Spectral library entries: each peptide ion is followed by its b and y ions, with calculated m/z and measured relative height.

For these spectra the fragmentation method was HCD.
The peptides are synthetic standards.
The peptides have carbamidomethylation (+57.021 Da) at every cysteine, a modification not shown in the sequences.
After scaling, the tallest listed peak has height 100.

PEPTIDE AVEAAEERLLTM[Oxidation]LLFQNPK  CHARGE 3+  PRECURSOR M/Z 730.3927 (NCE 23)
147.11 7 y1
171.11 47 b2
300.16 20 b3
358.21 13 y3
371.19 13 b4
428.71 7 b8^2+
442.23 7 b5
485.25 13 b9^2+
486.27 20 y4
503.77 7 y8^2+
541.80 7 b10^2+
554.30 27 y9^2+
633.34 100 y5
665.84 33 b12^2+
722.38 67 b13^2+
746.42 47 y6
809.95 27 y13^2+
859.50 20 y7
874.47 40 y14^2+
909.99 60 y15^2+
945.51 67 y16^2+
969.50 13 b9
1006.54 13 y8
1010.03 87 y17^2+
1082.58 20 b10
1107.59 20 y9

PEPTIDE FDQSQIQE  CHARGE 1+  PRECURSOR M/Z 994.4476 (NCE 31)
263.10 33 b2
276.12 28 y2
389.20 18 y3
391.16 100 b3
478.19 54 b4
517.26 8 y4
604.29 4 y5
606.25 72 b5
719.34 39 b6
847.39 4 b7

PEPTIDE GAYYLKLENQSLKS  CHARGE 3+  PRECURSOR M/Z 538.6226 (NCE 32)
106.05 9 y1
129.07 42 b2
234.14 63 y2
292.13 31 b3
338.68 1 y6^2+
347.23 14 y3
434.26 28 y4
455.19 5 b4
523.80 67 y9^2+
526.77 3 b9^2+
562.32 8 y5
580.34 90 y10^2+
661.87 100 y11^2+
676.36 22 y6
743.40 49 y12^2+
805.41 29 y7
809.46 3 b7
918.49 57 y8
938.50 2 b8
1046.58 29 y9
1052.54 3 b9
1159.67 9 y10

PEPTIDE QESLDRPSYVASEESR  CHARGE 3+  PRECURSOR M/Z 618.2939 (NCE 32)
175.12 6 y1
258.11 9 b2
262.15 33 y2
304.14 2 y5^2+
339.66 1 y6^2+
345.14 2 b3
391.19 16 y3
520.24 14 y4
538.75 1 b9^2+
562.76 2 y10^2+
607.27 58 y5
640.82 25 y11^2+
678.31 86 y6
698.33 27 y12^2+
754.87 17 y13^2+
777.37 18 y7
798.39 100 y14^2+
862.91 17 y15^2+
940.44 3 y8
1027.47 2 y9
1076.50 2 b9
1124.52 7 y10

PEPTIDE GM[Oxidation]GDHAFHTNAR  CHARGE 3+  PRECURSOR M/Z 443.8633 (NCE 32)
175.12 17 y1
205.06 11 b2
246.16 10 y2
293.11 3 b6^2+
299.66 26 y5^2+
360.20 32 y3
373.19 5 y6^2+
377.11 2 b4
408.71 10 y7^2+
461.25 100 y4
477.24 37 y8^2+
514.17 2 b5
534.75 8 y9^2+
563.26 36 y10^2+
585.21 3 b6
598.31 54 y5
732.28 3 b7
745.37 55 y6
816.41 38 y7

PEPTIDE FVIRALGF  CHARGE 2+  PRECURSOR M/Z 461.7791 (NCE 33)
166.09 26 y1
223.11 13 y2
247.14 10 b2
516.33 4 b4
563.33 11 y5
587.37 7 b5
676.41 100 y6
700.45 8 b6
757.47 15 b7
775.48 29 y7

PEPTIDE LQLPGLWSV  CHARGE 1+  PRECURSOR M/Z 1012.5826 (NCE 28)
242.15 11 b2
355.23 5 b3
391.20 5 y3
509.31 9 b5
622.39 18 b6
658.36 100 y6
771.44 26 y7
808.47 17 b7
895.50 5 b8

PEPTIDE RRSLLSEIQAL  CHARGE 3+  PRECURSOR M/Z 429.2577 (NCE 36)
132.10 22 y1
203.14 10 y2
313.71 2 b5^2+
357.22 7 b6^2+
421.75 100 b7^2+
478.29 19 b8^2+
542.32 24 b9^2+
713.44 2 b6
842.48 8 b7
955.57 4 b8